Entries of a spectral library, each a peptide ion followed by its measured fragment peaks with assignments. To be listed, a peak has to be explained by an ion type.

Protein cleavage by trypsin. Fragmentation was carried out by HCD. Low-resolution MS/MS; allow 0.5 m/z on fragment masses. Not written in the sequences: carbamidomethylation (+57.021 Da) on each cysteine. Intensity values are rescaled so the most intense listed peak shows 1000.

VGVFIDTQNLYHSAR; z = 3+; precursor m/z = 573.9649
(175.2,437) y1; (256.2,373) b3; (333.2,443) y3; (470.3,791) y4; (603.0,1000) y10(2+);
(633.4,473) y5; (733.0,465) y12(2+); (860.6,862) y7 or b8; (1204.8,656) y10
Match confidence: 99%